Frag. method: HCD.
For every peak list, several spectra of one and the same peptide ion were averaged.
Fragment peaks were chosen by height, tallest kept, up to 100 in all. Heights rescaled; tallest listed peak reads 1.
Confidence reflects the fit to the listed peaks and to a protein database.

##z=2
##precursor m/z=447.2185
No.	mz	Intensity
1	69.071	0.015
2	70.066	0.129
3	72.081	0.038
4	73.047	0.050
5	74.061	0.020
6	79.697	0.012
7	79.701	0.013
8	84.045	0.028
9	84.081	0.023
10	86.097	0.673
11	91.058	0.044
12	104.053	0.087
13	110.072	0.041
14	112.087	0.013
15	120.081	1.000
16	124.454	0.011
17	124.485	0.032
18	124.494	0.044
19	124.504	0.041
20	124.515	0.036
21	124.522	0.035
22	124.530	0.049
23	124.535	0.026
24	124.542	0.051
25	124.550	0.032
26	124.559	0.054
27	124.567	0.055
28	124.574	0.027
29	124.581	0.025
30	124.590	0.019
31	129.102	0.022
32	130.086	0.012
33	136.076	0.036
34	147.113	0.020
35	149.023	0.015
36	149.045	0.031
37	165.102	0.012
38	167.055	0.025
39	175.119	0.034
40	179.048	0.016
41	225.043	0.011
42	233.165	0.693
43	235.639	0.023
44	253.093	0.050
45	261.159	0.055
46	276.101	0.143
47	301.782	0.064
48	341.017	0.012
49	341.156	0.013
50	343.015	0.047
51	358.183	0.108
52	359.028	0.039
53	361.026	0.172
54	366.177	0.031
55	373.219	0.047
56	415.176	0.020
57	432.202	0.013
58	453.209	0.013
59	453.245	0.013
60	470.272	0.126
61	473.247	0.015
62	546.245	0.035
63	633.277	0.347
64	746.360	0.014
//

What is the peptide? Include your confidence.
FISNRPC(cam) (confidence 0.99)

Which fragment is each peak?
179.048 -> y1 | 276.101 -> y2 | 432.202 -> y3 | 546.245 -> y4 | 633.277 -> y5 | 746.360 -> y6 | 261.159 -> b2 | 415.176 -> y3-NH3 | 233.165 -> a2 | 358.183 -> int(SNR) | 70.066 -> immonium P | 86.097 -> immonium L/I | 112.087 -> immonium R-NH3 | 120.081 -> immonium F

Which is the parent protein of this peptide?
UvrABC system protein A (uvrA, P0A698), residues 400 to 406.

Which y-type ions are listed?
y1, y2, y3, y4, y5 and y6.

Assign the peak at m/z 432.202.
Ion y3 is the peak at m/z 432.202: the last 3 residues (RPC), charge 1+.